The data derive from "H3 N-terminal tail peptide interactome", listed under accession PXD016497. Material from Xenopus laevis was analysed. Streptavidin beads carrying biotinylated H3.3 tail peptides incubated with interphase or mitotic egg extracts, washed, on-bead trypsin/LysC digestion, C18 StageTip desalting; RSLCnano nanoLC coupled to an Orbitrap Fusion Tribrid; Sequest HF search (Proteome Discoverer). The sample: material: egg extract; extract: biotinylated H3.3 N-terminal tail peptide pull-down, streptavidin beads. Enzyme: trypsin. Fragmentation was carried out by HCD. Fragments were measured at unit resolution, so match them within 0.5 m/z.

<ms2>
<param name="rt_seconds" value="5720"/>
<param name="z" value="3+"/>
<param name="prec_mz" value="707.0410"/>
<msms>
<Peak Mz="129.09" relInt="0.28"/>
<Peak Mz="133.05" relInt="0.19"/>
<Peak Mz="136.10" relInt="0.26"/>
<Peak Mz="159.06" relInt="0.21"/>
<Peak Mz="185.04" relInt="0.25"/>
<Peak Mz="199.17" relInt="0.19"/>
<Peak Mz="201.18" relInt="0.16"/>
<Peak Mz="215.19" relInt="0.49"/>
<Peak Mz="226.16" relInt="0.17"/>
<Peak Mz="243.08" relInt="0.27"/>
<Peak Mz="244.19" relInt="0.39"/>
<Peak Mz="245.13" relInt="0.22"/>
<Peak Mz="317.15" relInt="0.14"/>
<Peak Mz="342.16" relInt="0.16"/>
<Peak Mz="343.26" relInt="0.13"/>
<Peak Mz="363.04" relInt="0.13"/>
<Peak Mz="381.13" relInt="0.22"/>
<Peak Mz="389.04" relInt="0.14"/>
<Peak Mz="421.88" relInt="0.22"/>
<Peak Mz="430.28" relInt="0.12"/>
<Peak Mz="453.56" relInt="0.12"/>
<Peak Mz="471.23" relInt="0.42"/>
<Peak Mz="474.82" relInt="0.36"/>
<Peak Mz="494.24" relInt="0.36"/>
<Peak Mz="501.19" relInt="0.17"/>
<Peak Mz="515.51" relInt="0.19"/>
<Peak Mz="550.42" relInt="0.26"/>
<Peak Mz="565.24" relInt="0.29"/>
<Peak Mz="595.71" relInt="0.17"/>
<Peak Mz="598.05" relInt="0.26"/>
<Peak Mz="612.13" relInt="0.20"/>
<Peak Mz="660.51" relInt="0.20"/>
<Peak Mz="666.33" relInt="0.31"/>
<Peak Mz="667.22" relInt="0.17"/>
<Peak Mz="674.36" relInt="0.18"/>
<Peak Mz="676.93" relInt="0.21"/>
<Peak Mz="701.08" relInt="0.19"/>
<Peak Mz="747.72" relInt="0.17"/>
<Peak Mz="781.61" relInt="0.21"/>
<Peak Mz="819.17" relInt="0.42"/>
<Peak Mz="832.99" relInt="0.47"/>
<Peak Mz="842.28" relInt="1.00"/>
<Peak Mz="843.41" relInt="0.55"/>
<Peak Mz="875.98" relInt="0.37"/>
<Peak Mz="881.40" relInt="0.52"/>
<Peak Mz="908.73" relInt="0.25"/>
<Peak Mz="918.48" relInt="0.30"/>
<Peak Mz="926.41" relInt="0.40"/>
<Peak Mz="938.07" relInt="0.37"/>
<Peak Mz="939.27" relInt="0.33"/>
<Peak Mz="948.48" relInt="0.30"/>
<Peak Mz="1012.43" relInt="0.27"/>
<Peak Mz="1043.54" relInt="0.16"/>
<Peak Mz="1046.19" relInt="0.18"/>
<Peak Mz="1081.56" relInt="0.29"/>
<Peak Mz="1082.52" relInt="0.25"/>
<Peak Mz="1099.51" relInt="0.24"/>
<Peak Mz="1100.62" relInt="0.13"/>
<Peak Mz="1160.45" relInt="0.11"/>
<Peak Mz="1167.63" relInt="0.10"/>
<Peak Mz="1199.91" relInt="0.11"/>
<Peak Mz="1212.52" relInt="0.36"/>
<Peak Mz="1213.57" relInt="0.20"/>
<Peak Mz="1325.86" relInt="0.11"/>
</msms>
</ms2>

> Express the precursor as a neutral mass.
The value is 2118.101 Da, the product of (m/z − 1.00728) and 3.

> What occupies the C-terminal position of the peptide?
Lysine, i.e. K.

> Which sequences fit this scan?
NLRDVDEVASLLQTAIM[Oxidation]SK (99%)

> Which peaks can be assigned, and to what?
* 129.09 = y1-H2O
* 363.04 = y3-H2O
* 381.13 = y3
* 421.88 = b7++
* 471.23 = b8++ or a4
* 494.24 = y4
* 550.42 = b10++
* 565.24 = y5
* 666.33 = y6
* 667.22 = y6 iso1
* 701.08 = parent-H2O+++
* 842.28 = b7
* 843.41 = b7 iso1
* 1012.43 = b9
* 1099.51 = b10
* 1100.62 = b10 iso1
* 1212.52 = b11
* 1213.57 = b11 iso1

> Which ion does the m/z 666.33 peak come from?
The peak at m/z 666.33 is the ion y6, which here means the last 6 residues (TAIMSK), charge 1+.